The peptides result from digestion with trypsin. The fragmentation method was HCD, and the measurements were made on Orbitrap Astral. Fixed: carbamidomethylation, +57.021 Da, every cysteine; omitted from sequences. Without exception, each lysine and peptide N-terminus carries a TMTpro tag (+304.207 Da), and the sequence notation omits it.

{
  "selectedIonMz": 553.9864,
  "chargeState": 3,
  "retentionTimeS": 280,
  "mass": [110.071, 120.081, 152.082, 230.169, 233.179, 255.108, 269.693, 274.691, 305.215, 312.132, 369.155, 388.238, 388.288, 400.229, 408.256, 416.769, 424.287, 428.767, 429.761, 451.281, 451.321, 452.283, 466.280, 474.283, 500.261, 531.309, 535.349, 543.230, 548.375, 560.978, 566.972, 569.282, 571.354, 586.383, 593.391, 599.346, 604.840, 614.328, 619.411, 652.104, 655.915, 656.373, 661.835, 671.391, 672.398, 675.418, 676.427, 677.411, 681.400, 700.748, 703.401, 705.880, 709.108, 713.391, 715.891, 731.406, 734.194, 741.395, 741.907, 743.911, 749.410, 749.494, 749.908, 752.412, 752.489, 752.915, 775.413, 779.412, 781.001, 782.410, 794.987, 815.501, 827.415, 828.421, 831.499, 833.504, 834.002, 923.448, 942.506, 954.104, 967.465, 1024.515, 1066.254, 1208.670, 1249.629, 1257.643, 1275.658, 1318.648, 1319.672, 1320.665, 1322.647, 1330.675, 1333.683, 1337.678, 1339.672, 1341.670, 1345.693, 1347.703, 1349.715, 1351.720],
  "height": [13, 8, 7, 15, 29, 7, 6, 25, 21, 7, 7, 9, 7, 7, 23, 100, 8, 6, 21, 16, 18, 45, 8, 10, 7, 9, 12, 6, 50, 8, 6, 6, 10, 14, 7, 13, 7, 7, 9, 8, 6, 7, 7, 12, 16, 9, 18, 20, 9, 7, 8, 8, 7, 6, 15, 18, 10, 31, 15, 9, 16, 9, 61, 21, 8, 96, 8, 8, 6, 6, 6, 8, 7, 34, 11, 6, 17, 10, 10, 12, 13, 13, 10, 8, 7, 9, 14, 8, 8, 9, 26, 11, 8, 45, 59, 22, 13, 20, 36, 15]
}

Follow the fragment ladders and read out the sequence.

The neutral mass is 1658.937 Da for the 3+ precursor at m/z 553.9864.

From the C-terminus, the y series, with water plus one proton (19.018) as its origin:
y1 451.321: +432.303 = K(+304.21)
y2 548.375: +97.054 = P
y3 619.411: +71.036 = A
y4 676.427: +57.016 = G
y(n) 1208.670: +532.243 = unidentified residues
From the last y ion to the intact peptide (MH+): 451.27 = F with the terminal +304.21

b-ion series, N-terminus onward, starting at 1.007 (a proton):
b1 452.283: +451.276 = F with the terminal +304.21
b2 599.346: +147.063 = F
b3 656.373: +57.027 = G
b4 713.391: +57.018 = G
b5 828.421: +115.030 = D

b 828.421 plus y 676.427 differs from the neutral mass plus two protons by 156.10 = R

Assigned peptide FFGGDRGAPK, theoretical mass 1658.939 Da.

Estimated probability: 99%
Fragment assignments: 416.769 is y5++; 548.375 is y2; 452.283 is b1; 828.421 is b5; 274.691 is y2++; 408.256 is y5-NH3++; 305.215 is tag ion; 676.427 is y4; 451.321 is y1; 1024.515 is b7-NH3; 599.346 is b2; 571.354 is a2; 474.283 is y6++; 619.411 is y3; 531.309 is y8++; 424.287 is a1; 815.501 is y5-NH3; 1208.670 is y9; 120.081 is Imm-F; 604.840 is y9++; 656.373 is b3; 713.391 is b4